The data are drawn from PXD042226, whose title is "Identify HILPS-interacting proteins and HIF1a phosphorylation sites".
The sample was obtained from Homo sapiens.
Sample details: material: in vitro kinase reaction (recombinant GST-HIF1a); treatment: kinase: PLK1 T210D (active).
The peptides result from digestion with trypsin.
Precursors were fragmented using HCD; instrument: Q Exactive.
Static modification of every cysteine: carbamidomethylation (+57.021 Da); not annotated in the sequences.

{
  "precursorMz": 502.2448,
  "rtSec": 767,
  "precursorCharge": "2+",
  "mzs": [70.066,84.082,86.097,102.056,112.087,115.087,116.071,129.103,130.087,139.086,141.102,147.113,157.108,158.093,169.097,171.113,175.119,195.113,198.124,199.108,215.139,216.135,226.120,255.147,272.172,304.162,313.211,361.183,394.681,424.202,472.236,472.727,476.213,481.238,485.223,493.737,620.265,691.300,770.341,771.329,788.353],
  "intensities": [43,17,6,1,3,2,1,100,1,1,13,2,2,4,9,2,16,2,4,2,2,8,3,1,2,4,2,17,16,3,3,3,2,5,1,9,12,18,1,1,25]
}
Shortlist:
* SKPAGSDGER	0.99
Modifications: none
Matched intensity: 60%
Bonds covered: 7 of 9
Protein's organism: Homo sapiens
Order not fixed by the main ion series: S1-K2, G5-S6
Fragment ions: 175.12 y1, 304.16 y2, 361.18 y3, 476.21 y4, 620.27 y6, 691.30 y7, 788.35 y8, 394.68 y8++, 216.14 b2, 157.11 y1-H2O, 158.09 y1-NH3, 770.34 y8-H2O, 771.33 y8-NH3, 198.12 b2-H2O, 199.11 b2-NH3, 141.10 internal-PA-CO, 169.10 internal-PA, 226.12 internal-PAG, 70.07 imm. P, 84.08 imm. K-NH3, 102.06 imm. E, 112.09 imm. R-NH3